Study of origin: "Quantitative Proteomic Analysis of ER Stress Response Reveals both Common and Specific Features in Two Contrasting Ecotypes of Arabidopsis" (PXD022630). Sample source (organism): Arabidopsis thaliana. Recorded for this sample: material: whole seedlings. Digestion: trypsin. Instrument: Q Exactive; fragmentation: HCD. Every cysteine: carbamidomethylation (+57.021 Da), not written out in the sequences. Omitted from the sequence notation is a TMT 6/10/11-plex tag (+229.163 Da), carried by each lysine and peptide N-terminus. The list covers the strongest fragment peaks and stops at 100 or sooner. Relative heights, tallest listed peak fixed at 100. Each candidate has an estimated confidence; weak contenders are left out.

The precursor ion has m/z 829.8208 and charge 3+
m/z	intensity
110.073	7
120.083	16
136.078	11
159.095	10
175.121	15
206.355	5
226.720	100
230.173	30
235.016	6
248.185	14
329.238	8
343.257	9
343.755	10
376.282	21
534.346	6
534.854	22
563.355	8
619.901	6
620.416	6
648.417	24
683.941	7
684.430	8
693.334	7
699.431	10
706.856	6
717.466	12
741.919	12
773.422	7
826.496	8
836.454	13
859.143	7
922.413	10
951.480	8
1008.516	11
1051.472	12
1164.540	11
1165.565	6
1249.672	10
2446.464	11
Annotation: 175.121 is y1 +R, 836.454 is y7, 951.480 is y8 +D, 1008.516 is y9 +G, 1249.672 is y12 +GAL, 329.238 is b1 +V, 343.755 is b2 2+ +K, 534.854 is b6 2+, 563.355 is b7 2+ +G, 619.901 is b8 2+ +L, 648.417 is b9 2+ +G, 683.941 is b10 2+ +A, 826.496 is b13 2+ +LGD, 136.078 is Y immonium, 159.095 is W immonium, 230.173 is cleaved tag, 684.430 is b10 2+ M+1
Possible peptides:
1. VKPGLDGLGALGDAGWYAIR (confidence 99%)
Elemental formula: C109[13C]8H185N27[15N]2O30
Monoisotopic mass: 2486.4051 Da
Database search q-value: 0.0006
Residues whose order the peaks leave open: P3-D6, A14-I19